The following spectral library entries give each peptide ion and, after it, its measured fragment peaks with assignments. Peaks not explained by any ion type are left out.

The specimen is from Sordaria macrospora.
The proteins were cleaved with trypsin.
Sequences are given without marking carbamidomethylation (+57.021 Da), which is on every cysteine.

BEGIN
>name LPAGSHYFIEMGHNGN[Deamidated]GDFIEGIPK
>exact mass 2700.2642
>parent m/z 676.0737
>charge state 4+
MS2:
211.14/7[b2]  226.15/13[y2-H2O]  233.16/4[FI-CO internal]  244.17/100[y2]  261.16/2[FI internal]
301.13/2[HY internal]  353.16/2[AGSH internal]  414.27/8[y4]  437.22/2[b8++]  450.21/16[PAGSH internal]
525.30/2[y5-H2O]  543.31/16[y5]  563.29/11[b6]  613.27/17[PAGSHY internal]  656.39/5[y6]
699.84/2[y13++]  873.42/6[b8]  949.91/6[b18++]  975.50/15[y9]  1090.54/4[y10]
1147.55/9[y11]  1261.60/4[y12]
END
How sure: fairly high